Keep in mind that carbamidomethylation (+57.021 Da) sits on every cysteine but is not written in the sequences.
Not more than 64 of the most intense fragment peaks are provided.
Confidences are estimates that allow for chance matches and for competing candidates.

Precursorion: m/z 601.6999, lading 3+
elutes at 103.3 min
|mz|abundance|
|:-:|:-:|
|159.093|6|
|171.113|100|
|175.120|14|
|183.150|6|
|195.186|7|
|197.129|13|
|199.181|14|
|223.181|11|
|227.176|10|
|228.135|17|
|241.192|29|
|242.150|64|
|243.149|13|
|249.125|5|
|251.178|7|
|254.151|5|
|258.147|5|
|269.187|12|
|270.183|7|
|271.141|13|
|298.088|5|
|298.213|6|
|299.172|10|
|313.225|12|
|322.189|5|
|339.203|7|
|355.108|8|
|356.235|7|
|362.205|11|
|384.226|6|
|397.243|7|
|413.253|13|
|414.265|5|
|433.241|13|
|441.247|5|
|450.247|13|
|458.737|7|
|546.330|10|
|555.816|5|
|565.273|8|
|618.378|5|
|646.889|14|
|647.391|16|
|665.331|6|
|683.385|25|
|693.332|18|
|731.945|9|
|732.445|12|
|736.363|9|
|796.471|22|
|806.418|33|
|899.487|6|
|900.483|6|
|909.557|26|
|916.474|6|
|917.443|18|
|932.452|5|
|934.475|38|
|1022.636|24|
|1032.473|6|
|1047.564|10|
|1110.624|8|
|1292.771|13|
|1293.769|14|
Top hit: VAAVGLGGGVILLHIASQK
Est. probability: 0.99
Could also be: none close
PTMs: none | Error: +0.0 ppm | Share of listed intensity explained: 50% | Cleavages seen: 12 of 18 | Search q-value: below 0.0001 | Source protein: FUN14 domain-containing protein 1 (101736581, A0A8R2AN25) | Protein's organism: Bombyx mori | Neutral mass: 1802.078 Da | Order not fixed by the main ion series: V1-A2, G5-L6, G8-V10, S17-K19
Peak labels: 362.21: y_3 +SQK | 433.24: y_4 +A | 546.33: y_5 +I | 683.39: y_6 +H | 796.47: y_7 +L | 909.56: y_8 +L | 1022.64: y_9 +I | 618.38: y_12^2 +GGV | 1292.77: y_13 +G | 646.89: y_13^2 | 731.95: y_15^2 +GL | 171.11: b_2 +VA | 242.15: b_3 +A | 258.15: y_2-17 | 228.14: internal AVG | 270.18: internal VGL | 271.14: internal GGGV | 299.17: internal AAVG | 322.19: internal HIA | 647.39: y_13^2 isotope | 732.45: y_15^2 isotope | 1293.77: y_13 isotope

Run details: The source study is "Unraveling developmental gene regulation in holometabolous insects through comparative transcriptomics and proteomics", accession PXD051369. The sample material stems from Bombyx mori. The proteins had been digested by trypsin. Instrument: Orbitrap Exploris 480 (fragmentation by HCD).